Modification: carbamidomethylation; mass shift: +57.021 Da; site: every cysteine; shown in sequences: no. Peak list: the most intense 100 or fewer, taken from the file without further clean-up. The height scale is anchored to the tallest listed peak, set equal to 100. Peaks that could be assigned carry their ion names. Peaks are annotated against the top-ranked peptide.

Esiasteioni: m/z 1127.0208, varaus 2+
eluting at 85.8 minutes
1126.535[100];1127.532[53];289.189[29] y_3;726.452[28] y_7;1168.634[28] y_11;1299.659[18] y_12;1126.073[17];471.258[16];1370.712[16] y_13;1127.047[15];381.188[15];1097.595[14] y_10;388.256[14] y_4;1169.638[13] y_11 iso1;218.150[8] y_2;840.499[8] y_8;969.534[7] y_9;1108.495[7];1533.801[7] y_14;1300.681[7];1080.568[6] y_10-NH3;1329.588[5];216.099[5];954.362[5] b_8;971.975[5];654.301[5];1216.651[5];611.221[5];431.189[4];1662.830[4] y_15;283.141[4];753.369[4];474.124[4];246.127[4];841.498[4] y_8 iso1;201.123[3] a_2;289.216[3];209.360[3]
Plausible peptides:
* EVDSCEYAMAQENPQLVAAK, probability 99%
Molecular formula: C94H149N25O35S2 | Precursor mass error: +8.0 ppm | Explained intensity: 43% | Bonds covered: 12 of 19 | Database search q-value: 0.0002 | Protein: Vinculin (NEMVEDRAFT_v1g245872, A7SKI3) | Residues: 623-642 | Species: Nematostella vectensis | Precursor neutral mass: 2252.027 Da | Stretches of unproven order: E1-C5, P14-L16, A19-K20

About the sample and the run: The origin of the sample is Nematostella vectensis. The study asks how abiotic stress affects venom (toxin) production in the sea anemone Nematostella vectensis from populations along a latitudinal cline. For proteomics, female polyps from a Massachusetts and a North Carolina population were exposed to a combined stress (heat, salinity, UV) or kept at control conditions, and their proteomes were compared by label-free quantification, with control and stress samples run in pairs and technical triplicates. Sample conditions: material: whole polyps (3 females pooled); strain: North Carolina population; treatment: control (20 °C, normal conditions). Digestion enzyme: trypsin. Peptides were fragmented with HCD and the spectra were recorded on Q Exactive.